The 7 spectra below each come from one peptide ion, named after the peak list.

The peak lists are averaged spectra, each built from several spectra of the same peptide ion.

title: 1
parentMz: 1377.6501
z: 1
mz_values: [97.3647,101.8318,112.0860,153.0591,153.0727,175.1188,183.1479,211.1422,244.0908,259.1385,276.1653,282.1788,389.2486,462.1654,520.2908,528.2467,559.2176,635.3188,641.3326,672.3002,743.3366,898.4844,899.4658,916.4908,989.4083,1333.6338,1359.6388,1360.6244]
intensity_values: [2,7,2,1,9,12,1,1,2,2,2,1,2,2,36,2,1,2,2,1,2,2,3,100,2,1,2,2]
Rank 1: SMQDPIADMLTR, firm
Modified residues: none; Intensity explained: 89%; Protein match: Small ribosomal subunit protein uS8 (rpsH, P0A7W7); Position in protein: 2-13; Order not shown by the fragments: S1-D4
Peak assignments: imm R-NH3 at 112.0860; y1 at 175.1188; int. PI-CO at 183.1479; int. PI at 211.1422; int. QD at 244.0908; y2 at 276.1653; int. PIA at 282.1788; y3 at 389.2486; b4 at 462.1654; y4 at 520.2908; int. PIADM at 528.2467; b5 at 559.2176; y5 at 635.3188; int. PIADML at 641.3326; b6 at 672.3002; b7 at 743.3366; y8-H2O at 898.4844; y8-NH3 at 899.4658; y8 at 916.4908; b9 at 989.4083; precursor-H2O at 1359.6388; precursor-NH3 at 1360.6244

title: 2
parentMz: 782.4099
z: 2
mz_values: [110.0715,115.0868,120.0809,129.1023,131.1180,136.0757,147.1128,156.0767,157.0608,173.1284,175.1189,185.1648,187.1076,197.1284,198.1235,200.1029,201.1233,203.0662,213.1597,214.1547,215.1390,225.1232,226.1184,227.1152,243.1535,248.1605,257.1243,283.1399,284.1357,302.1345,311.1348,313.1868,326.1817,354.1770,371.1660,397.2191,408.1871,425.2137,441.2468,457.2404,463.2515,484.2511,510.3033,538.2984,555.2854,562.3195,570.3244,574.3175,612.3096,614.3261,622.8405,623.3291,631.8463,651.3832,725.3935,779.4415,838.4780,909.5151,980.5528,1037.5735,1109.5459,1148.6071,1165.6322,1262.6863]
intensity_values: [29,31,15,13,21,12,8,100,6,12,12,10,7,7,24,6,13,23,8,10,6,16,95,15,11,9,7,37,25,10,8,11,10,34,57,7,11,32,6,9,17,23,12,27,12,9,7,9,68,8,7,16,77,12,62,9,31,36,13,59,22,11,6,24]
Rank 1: SDVPQGAAILGAISGAH, firm
Modified residues: none; Intensity explained: 75%; Protein match: Fructose-bisphosphate aldolase class 2 (fbaA, P0AB71); Position in protein: 76-92; Order not shown by the fragments: S1-D2
Peak assignments: imm H at 110.0715; y1 at 156.0767; int. IS-CO at 173.1284; int. VP at 197.1284; int. PQ-CO at 198.1235; int. GAA at 200.1029; int. IS at 201.1233; b2 at 203.0662; int. PQ at 226.1184; y2 at 227.1152; int. QGA at 257.1243; int. PQG at 283.1399; y3 at 284.1357; b3 at 302.1345; int. GAAI at 313.1868; int. PQGA at 354.1770; y4 at 371.1660; int. PQGAA at 425.2137; y5 at 484.2511; int. PQGAAI at 538.2984; y6 at 555.2854; y13-H2O 2+ at 574.3175; y7 at 612.3096; y14-H2O 2+ at 622.8405; y14-NH3 2+ at 623.3291; y14 2+ at 631.8463; y8 at 725.3935; y9 at 838.4780; y10 at 909.5151; y11 at 980.5528; y12 at 1037.5735; y13-NH3 at 1148.6071; y13 at 1165.6322; y14 at 1262.6863

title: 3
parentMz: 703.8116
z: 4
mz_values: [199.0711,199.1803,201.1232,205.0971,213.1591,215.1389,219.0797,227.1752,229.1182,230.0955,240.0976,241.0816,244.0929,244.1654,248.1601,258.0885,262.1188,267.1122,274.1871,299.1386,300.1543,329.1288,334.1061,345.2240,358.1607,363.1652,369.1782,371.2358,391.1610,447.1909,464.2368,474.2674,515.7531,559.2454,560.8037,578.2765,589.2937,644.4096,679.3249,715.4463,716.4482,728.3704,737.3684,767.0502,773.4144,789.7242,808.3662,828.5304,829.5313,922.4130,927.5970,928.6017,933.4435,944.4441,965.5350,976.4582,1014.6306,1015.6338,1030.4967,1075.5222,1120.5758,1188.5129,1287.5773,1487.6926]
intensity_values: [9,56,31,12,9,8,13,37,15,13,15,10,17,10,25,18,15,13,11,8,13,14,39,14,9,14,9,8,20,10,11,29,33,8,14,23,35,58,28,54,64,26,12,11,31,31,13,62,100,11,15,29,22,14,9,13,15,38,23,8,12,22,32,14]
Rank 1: SMDLEQEC[Carbamidomethyl]EQLREELNETNSETK, good
Modified residues: carbamidomethylation on C8; Intensity explained: 12%; Protein match: DNA-directed RNA polymerase subunit beta' (rpoC, P0A8T7); Position in protein: 191-213; Order not shown by the fragments: S1-M2, E5-L15, S20-E21, T22-K23
Peak assignments: b2 at 219.0797; y2 at 248.1601; b3 at 334.1061; b4 at 447.1909; y4 at 464.2368; y5 at 578.2765; y6 at 679.3249; y7 at 808.3662; y8 at 922.4130

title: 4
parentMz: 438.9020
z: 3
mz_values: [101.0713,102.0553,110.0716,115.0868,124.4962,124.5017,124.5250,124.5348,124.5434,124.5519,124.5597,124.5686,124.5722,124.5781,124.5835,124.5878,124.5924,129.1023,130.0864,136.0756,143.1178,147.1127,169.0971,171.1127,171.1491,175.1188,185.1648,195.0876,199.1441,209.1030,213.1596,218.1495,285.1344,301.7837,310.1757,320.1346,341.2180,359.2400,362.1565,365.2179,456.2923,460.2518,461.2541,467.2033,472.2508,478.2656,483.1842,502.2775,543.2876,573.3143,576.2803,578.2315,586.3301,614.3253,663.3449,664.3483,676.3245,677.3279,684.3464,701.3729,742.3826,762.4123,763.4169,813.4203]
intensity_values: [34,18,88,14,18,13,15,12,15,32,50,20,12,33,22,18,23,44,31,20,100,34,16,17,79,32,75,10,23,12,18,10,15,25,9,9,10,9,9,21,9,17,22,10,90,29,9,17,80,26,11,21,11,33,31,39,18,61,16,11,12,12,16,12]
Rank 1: RISDAAQAHFAK, firm
Modified residues: none; Intensity explained: 35%; Protein match: Fe/S biogenesis protein NfuA (nfuA, P63020); Position in protein: 3-14; Order not shown by the fragments: R1-D4
Peak assignments: imm Q at 101.0713; imm H at 110.0716; y1-H2O at 129.1023; y1-NH3 at 130.0864; y1 at 147.1127; y2 at 218.1495; y3 at 365.2179; b4 at 472.2508; y4 at 502.2775; b5 at 543.2876; y5 at 573.3143; b11-NH3 2+ at 576.2803; a6 at 586.3301; b6 at 614.3253; y6-NH3 at 684.3464; y6 at 701.3729; b7 at 742.3826; b8 at 813.4203

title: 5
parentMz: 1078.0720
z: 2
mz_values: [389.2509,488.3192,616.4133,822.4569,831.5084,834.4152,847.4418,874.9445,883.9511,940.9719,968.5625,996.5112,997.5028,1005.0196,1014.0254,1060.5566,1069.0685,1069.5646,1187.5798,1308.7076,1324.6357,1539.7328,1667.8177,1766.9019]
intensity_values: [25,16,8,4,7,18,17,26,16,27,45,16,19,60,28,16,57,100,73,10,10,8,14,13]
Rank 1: SGGVTFAARPQDHSQKVNKK, good
Modified residues: none; Intensity explained: 90%; Protein match: Large ribosomal subunit protein uL4 (rplD, P60723); Position in protein: 80-99; Order not shown by the fragments: S1-R9, P10-D12, S14-Q15
Peak assignments: y3 at 389.2509; y4 at 488.3192; y5 at 616.4133; y7 at 831.5084; b16 2+ at 834.4152; b9 at 847.4418; b17-H2O 2+ at 874.9445; b17 2+ at 883.9511; b18 2+ at 940.9719; y8 at 968.5625; b19-NH3 2+ at 996.5112; b19 2+ at 1005.0196; precursor-H2O 2+ at 1069.0685; precursor-NH3 2+ at 1069.5646; b12 at 1187.5798; y11 at 1308.7076; b13 at 1324.6357; b15 at 1539.7328; b16 at 1667.8177; b17 at 1766.9019

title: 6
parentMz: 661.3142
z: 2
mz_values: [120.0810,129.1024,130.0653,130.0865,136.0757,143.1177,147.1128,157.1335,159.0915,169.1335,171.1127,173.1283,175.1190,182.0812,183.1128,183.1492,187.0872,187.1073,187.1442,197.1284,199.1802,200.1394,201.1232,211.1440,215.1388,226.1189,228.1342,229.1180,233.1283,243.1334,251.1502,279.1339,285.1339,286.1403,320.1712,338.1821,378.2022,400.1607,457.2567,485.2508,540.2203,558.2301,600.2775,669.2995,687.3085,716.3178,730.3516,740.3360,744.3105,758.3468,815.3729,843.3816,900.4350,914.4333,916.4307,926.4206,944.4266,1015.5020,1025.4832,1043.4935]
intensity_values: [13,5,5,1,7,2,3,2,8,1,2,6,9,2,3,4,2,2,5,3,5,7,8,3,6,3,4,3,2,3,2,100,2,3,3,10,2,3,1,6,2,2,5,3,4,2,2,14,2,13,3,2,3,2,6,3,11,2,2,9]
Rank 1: SIHFDSAWVPY, firm
Modified residues: none; Intensity explained: 72%; Order not shown by the fragments: S1-I2
Peak assignments: imm F at 120.0810; imm Y at 136.0757; imm W at 159.0915; int. VP-CO at 169.1335; a2 at 173.1283; y1 at 182.0812; b2-H2O at 183.1128; int. VP at 197.1284; b2 at 201.1232; int. IH at 251.1502; y2 at 279.1339; int. HF at 285.1339; b3-H2O at 320.1712; b3 at 338.1821; y3 at 378.2022; int. HFD at 400.1607; a4 at 457.2567; b4 at 485.2508; b5 at 600.2775; b6-H2O at 669.2995; b6 at 687.3085; a7 at 730.3516; b7-H2O at 740.3360; b7 at 758.3468; a8 at 916.4307; b8-H2O at 926.4206; b8 at 944.4266; a9 at 1015.5020; b9-H2O at 1025.4832; b9 at 1043.4935

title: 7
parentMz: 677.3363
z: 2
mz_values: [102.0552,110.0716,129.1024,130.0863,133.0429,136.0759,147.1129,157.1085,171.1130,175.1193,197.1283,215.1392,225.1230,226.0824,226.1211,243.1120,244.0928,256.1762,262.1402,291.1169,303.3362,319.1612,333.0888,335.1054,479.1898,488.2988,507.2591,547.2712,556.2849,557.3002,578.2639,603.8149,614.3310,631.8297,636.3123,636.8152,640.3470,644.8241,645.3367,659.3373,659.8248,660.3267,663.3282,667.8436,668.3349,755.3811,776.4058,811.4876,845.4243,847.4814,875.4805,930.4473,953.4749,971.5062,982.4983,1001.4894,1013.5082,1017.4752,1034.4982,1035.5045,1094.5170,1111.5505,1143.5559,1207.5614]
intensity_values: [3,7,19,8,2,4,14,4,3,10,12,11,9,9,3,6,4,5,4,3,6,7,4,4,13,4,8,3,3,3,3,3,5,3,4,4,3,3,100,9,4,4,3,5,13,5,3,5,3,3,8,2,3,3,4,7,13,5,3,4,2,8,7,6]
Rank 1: RVPYM[Oxidation]LVC[Carbamidomethyl]GDK, firm
Modified residues: oxidation on M5 and carbamidomethylation on C8; Intensity explained: 56%; Protein match: Threonine--tRNA ligase (thrS, P0A8M3); Position in protein: 589-599; Order not shown by the fragments: R1-V2, P3-M5
Peak assignments: y1-H2O at 129.1024; y1-NH3 at 130.0863; imm C(cam) at 133.0429; imm Y at 136.0759; y1 at 147.1129; int. VP at 197.1283; b2 at 256.1762; y2 at 262.1402; y3 at 319.1612; int. C[Carbamidomethyl]GD at 333.0888; y4 at 479.1898; y5 at 578.2639; precursor-CH4SO 2+ at 645.3367; b5 at 663.3282; precursor-H2O 2+ at 668.3349; b6 at 776.4058; b7-CH4SO at 811.4876; a7 at 847.4814; b7 at 875.4805; b8-CH4SO at 971.5062; y9-CH4SO at 1034.4982; b8 at 1035.5045; b10-CH4SO at 1143.5559; b10 at 1207.5614

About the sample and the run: In terms of species, the sample is from Escherichia coli. Fragmentation | HCD.